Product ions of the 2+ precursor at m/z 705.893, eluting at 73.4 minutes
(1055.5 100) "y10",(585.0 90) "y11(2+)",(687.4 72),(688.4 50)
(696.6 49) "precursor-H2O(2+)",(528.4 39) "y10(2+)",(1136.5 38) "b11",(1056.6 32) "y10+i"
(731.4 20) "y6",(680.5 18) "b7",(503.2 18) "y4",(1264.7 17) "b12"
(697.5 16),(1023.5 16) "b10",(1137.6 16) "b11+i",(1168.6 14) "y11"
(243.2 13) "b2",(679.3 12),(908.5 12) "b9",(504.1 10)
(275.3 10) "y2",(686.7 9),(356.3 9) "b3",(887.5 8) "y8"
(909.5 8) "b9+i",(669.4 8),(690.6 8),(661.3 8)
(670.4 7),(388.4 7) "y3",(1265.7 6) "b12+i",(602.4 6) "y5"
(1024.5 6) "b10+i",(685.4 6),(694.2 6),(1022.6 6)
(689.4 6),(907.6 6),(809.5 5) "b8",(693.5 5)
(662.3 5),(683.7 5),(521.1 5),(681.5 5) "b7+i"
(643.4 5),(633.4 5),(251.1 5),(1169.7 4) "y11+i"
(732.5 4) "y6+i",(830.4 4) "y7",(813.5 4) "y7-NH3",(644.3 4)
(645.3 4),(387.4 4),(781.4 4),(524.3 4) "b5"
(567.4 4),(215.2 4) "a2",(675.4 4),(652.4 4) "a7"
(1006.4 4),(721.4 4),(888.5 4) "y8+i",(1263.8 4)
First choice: LELPAGVEVDIKQ (prob. 99%)
PTMs: none
Molecular formula: C63H107N15O21
Calculated monoisotopic mass: 1409.7766 Da
Matched intensity: 67%
Bonds covered: 10 of 12
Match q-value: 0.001
Source protein: Small ribosomal subunit protein uS10 (rpsJ, P94266)
Protein positions: 91-103
Protein's organism: Borreliella burgdorferi
Precursor neutral mass: 1409.771 Da
Order not shown by the fragments: L1-E2, P4-A5

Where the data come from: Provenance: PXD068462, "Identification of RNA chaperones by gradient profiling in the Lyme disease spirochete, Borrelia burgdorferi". The sample was taken from Borreliella burgdorferi. Recorded for this sample: run type: fraction series; strain: B31-5A4; material: cell lysate; medium: BSK-II medium; extract: glycerol gradient 10-40% fraction; fraction: fraction 5. The protein sample was treated with trypsin for digestion. Fragmentation was carried out by CID, with LTQ Orbitrap Velos as the instrument. MS2 resolution: low (0.5 m/z tolerance).